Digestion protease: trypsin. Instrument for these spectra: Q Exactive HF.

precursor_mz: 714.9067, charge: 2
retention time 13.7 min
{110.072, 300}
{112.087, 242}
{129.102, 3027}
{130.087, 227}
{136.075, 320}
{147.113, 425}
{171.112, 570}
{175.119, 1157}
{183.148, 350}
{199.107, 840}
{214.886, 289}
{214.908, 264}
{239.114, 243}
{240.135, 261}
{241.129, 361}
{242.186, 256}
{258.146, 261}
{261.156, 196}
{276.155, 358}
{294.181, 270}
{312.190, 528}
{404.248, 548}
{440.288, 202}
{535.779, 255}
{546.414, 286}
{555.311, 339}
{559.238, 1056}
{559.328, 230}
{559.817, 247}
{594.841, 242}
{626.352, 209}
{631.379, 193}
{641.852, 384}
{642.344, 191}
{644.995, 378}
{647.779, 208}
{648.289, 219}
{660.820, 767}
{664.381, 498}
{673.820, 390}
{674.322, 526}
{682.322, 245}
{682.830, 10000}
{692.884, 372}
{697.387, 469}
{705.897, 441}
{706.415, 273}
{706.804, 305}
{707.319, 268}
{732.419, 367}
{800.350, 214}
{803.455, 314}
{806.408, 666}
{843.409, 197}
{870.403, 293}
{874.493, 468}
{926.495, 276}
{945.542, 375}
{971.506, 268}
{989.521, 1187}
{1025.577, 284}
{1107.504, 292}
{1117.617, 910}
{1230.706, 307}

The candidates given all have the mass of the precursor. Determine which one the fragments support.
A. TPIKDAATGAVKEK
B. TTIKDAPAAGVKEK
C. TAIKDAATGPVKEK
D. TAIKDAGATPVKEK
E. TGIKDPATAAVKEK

A fits best. Matching b and y ions: 20 for A, 8 for B, 7 for C, 7 for D and 7 for E.

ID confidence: 99%
Assigned peaks:
129.10,y1-H2O
130.09,y1-NH3
147.11,y1
171.11,a2
199.11,b2
258.15,y2-H2O
276.16,y2
294.18,b3-H2O
312.19,b3
404.25,y3
440.29,b4
555.31,b5
626.35,b6
631.38,y6
641.85,b13++
664.38,y13++
697.39,b7
705.90,p-H2O++
732.42,y7
803.46,y8
874.49,y9
926.50,b10
971.51,y10-H2O
989.52,y10
1025.58,b11
1117.62,y11
1230.71,y12